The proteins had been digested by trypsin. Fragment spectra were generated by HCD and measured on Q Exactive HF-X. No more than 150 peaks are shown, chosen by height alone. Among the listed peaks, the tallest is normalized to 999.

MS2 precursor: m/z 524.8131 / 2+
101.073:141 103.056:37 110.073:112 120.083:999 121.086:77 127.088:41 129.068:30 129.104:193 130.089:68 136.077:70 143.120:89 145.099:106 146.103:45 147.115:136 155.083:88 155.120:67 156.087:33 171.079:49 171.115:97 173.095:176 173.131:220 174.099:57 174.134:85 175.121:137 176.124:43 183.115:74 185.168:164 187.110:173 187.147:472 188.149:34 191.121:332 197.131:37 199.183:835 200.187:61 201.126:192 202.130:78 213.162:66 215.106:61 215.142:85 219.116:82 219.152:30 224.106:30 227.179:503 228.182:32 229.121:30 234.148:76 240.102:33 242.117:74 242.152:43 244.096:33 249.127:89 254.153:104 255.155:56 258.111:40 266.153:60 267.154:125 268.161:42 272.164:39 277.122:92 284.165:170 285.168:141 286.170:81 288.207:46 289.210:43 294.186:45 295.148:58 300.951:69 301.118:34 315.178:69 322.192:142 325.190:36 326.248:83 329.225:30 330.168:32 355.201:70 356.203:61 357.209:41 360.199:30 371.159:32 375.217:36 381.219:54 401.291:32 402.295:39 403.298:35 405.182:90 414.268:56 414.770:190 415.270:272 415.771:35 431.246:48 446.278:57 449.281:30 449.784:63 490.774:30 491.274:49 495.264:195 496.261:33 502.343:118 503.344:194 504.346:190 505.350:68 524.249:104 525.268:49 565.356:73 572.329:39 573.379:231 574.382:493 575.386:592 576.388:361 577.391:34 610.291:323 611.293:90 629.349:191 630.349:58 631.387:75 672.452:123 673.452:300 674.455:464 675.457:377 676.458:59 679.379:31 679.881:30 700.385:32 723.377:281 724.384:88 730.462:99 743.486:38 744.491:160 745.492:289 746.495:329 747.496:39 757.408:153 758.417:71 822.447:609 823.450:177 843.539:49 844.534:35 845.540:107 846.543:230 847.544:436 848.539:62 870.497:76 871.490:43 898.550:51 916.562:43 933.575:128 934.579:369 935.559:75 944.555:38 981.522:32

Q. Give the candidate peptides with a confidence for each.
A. LIVIDGGFSK
How sure: near certain, 99%

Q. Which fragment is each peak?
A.
| m/z | ion |
|---|---|
| 120.08 | imm F |
| 121.09 | imm F iso1 |
| 129.10 | y1-H2O |
| 130.09 | y1-NH3 |
| 147.12 | y1 |
| 199.18 | a2 |
| 200.19 | a2 iso1 |
| 227.18 | b2 |
| 228.18 | b2 iso1 |
| 234.15 | y2 |
| 326.25 | b3 |
| 381.22 | y3 |
| 495.26 | y5 |
| 610.29 | y6 |
| 611.29 | y6 iso1 |
| 723.38 | y7 |
| 724.38 | y7 iso1 |
| 822.45 | y8 |
| 823.45 | y8 iso1 |